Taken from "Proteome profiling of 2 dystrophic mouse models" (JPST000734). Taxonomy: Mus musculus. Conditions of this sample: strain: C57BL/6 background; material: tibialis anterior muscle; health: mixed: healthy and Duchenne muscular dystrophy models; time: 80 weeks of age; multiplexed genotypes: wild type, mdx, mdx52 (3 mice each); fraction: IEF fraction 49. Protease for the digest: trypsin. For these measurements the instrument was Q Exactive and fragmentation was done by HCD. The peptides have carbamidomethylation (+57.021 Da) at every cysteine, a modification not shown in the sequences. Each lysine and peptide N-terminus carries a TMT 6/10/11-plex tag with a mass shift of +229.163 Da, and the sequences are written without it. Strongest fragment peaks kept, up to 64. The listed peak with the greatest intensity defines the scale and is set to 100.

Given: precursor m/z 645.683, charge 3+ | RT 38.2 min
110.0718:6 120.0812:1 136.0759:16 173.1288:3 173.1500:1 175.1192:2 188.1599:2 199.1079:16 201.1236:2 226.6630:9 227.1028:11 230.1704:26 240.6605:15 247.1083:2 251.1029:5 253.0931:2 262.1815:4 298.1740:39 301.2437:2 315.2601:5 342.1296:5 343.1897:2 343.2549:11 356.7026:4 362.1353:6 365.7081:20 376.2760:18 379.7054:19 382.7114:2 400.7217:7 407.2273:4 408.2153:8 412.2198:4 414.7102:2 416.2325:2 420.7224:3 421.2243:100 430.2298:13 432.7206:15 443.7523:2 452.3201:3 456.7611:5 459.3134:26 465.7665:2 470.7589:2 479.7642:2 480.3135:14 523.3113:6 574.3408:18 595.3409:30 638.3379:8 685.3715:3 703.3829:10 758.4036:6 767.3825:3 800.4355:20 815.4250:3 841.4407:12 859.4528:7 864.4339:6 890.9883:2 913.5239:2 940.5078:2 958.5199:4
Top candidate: LHDYTVLPEDM[+15.9949]K (almost certain, 99%)
Formula: C81[13C]8H141N17[15N]2O26S; Calculated monoisotopic mass: 1934.0225 Da; Matched intensity: 83%; Cleavages seen: 11 of 11; Neutral mass: 1934.027 Da
Peak annotations: 376.2760 is y1 | 523.3113 is y2 | 638.3379 is y3 | 767.3825 is y4 | 864.4339 is y5 | 432.7206 is y5^2 | 343.2549 is b1 | 480.3135 is b2 | 240.6605 is b2^2 | 595.3409 is b3 | 298.1740 is b3^2 | 758.4036 is b4 | 379.7054 is b4^2 | 859.4528 is b5 | 430.2298 is b5^2 | 958.5199 is b6 | 479.7642 is b6^2 | 459.3134 is y2-64 | 574.3408 is y3-64 | 703.3829 is y4-64 | 800.4355 is y5-64 | 400.7217 is y5-64^2 | 913.5239 is y6-64 | 841.4407 is b5-18 | 421.2243 is b5-18^2 | 940.5078 is b6-18 | 470.7589 is b6-18^2 | 315.2601 is a1 | 452.3201 is a2 | 173.1288 is int. TV-28 | 199.1079 is int. PE-28 | 201.1236 is int. TV | 227.1028 is int. PE | 253.0931 is int. HD | 342.1296 is int. PED | 110.0718 is imm(H) | 136.0759 is imm(Y) | 230.1704 is whole tag